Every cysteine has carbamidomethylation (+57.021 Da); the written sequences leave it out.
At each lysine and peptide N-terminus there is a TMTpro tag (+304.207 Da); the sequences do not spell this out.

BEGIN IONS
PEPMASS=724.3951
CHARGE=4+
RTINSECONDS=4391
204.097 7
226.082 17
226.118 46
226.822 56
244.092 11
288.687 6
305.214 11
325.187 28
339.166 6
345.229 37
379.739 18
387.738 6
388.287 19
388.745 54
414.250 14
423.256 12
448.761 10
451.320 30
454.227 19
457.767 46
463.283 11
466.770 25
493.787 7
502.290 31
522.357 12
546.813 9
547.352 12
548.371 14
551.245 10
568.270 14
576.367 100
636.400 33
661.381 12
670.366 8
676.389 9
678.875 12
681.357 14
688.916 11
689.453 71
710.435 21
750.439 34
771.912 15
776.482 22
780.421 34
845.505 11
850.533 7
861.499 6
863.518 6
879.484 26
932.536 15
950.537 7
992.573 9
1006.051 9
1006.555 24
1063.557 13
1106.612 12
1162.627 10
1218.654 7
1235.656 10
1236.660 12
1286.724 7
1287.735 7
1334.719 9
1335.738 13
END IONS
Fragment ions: 204.097 [y2] | 636.400 [y3] | 750.439 [y4] | 879.484 [y5] | 992.573 [y6] | 1106.612 [y7] | 1235.656 [y8] | 1334.719 [y9] | 780.421 [y11++] | 463.283 [b2] | 576.367 [b3] | 689.453 [b4] | 776.482 [b5] | 863.518 [b6] | 950.537 [b7] | 1236.660 [b11] | 1335.738 [b12] | 771.912 [y11-NH3++] | 845.505 [b6-H2O] | 932.536 [b7-H2O] | 1218.654 [b11-H2O] | 548.371 [a3] | 325.187 [VPQ internal] | 454.227 [PQVE internal] | 568.270 [PQVEN internal] | 681.357 [PQVENL internal] | 305.214 [cleaved tag]
ID: TGLLSSSAASGVPQVENLENKGQ (99%)
PTMs: only the fixed ones | Monoisotopic mass: 2893.5642 Da | Precursor error: -4.5 ppm | Matched intensity: 46% | Backbone bonds with an ion: 16 of 22 | Measured neutral mass: 2893.551 Da

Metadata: Digestion protease: trypsin. The peptides were measured on Orbitrap Fusion Lumos.